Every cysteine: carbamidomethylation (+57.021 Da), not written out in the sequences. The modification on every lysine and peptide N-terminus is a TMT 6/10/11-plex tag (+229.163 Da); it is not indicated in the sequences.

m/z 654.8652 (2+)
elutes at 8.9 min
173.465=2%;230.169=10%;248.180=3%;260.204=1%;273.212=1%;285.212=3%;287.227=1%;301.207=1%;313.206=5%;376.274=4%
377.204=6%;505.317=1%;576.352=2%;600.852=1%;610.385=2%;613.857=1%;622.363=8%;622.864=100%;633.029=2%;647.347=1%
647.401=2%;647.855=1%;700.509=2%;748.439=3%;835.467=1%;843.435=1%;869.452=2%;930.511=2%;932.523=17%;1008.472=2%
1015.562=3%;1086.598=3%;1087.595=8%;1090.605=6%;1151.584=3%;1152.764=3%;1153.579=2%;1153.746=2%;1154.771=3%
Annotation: 230.169 [intact tag] | 376.274 [y1+] | 377.204 [b1+] | 505.317 [y2+] | 576.352 [y3+] | 622.864 [prec-CH4SO++] | 748.439 [y5+] | 835.467 [y6+] | 869.452 [b7-CH4SO+] | 932.523 [y7+]
Peptide matches:
  M(ox)PSTAAEK (confidence 99%)
PTMs: oxidation on M1
Formula: C50[13C]8H99N11[15N]2O18S
Theoretical neutral mass: 1307.7161 Da
Precursor error: -0.2 ppm
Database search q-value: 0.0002
Source protein: General negative regulator of transcription subunit 4 (CTHT_0043390, G0S8U0)
Species: Chaetomium thermophilum
Neutral mass: 1307.716 Da

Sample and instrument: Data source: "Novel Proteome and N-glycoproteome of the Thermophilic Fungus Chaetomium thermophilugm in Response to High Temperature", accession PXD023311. The sample comes from Thermochaetoides thermophila. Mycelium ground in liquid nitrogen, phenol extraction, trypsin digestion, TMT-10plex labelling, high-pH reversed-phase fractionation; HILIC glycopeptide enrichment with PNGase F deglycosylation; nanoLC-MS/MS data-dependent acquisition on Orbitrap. Sample conditions: strain: CGMCC 3.17990; material: mycelium; medium: CCM medium; time: 3 days growth; temperature: 30, 50 and 55 °C mixed in one TMT set; fraction: 14. Digestion enzyme: trypsin. Fragmentation: HCD; instrument: Q Exactive Plus.